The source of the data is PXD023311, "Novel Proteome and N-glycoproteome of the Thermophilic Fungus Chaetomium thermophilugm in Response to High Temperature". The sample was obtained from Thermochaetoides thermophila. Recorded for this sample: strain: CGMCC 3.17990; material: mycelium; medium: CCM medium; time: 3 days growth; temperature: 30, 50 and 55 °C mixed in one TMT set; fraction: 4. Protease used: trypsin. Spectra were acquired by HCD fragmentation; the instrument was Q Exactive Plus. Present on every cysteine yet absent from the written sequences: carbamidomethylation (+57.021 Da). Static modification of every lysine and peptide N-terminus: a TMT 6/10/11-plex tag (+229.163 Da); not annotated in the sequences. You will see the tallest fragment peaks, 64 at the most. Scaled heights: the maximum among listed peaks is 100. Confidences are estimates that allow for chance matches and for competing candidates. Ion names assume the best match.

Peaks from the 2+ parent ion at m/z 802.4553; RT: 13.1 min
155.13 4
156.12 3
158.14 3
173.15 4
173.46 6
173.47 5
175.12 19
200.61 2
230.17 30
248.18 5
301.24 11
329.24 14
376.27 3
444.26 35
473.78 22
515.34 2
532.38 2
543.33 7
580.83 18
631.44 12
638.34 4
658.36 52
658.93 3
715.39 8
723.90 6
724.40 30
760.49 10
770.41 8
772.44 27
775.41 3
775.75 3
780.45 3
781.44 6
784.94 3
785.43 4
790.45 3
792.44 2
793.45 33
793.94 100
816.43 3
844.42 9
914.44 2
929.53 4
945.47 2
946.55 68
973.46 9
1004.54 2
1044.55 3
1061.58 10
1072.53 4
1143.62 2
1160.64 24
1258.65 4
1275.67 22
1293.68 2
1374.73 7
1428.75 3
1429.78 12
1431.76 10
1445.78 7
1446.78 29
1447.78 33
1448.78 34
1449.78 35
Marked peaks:
  175.12 y1
  230.17 intact tag
  301.24 a1
  329.24 b1
  444.26 b2
  473.78 y6++
  515.34 a3
  532.38 y2
  543.33 b3
  580.83 y8++
  631.44 y3
  638.34 y9++
  658.36 b4
  760.49 y4
  793.45 p-H2O++
  793.94 p-NH3++
  816.43 a6
  844.42 b6
  929.53 y6-NH3
  945.47 a7
  946.55 y6
  973.46 b7
  1044.55 y7-NH3
  1061.58 y7
  1072.53 b8
  1143.62 y8-NH3
  1160.64 y8
  1258.65 y9-NH3
  1275.67 y9
  1429.78 b9
Potential peptides:
  VDVDGEEVKR (prob. 0.99)
Elemental formula: C63[13C]8H120N16[15N]2O23 | Error: -1.4 ppm | Share of listed intensity explained: 64% | Bond coverage: 8 of 9 | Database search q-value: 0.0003 | Species: Chaetomium thermophilum